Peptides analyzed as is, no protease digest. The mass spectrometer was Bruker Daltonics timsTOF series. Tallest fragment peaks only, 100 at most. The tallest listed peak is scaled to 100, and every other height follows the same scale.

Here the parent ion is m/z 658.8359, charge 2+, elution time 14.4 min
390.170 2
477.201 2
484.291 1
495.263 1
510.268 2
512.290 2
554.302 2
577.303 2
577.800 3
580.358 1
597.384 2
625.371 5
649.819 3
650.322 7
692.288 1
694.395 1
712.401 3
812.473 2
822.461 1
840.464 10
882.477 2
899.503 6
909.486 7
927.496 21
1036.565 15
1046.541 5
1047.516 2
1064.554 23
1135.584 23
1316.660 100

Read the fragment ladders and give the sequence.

The precursor's neutral mass is 1315.657 Da, given m/z 658.8359 and charge 2+.

y ladder (C-terminus first), start = water + proton (19.018):
y? 390.170: +371.152 = an unresolved gap
y? 477.201: +87.031 = S
y? 692.288: +215.087 = maybe N + T, or Q + S; order not shown
Gap between the last y ion and the whole peptide (MH+): 624.38 = an unresolved gap

b series read N-terminus first; origin at a proton (1.007):
b? 512.290: +511.283 = an unresolved gap
b? 625.371: +113.081 = L/I
b? 712.401: +87.030 = S
b? 840.464: +128.063 = Q
b? 927.496: +87.032 = S
b? 1064.554: +137.058 = H
b? 1135.584: +71.030 = A
MH+ less water exceeds the last b ion by 163.07, corresponding to Y

What the steps support is [gap 511.283]LSQSHAY; they leave the rest open. Leu and Ile weigh the same, so both are written L.

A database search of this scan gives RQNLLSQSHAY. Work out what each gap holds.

RQNL weighs 511.287, for the gap of 511.283.
The whole peptide comes to 1315.663 Da, against 1315.657 measured.

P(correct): 99%
Labelled peaks:
390.170	y3
477.201	y4
484.291	a4
495.263	b4-17
512.290	b4
597.384	a5
625.371	b5
649.819	precursor-18^2+
650.322	precursor-17^2+
692.288	y6
694.395	b6-18
712.401	b6
812.473	a7
822.461	b7-18
840.464	b7
899.503	a8
909.486	b8-18
927.496	b8
1036.565	a9
1046.541	b9-18
1047.516	b9-17
1064.554	b9
1135.584	b10
1316.660	precursor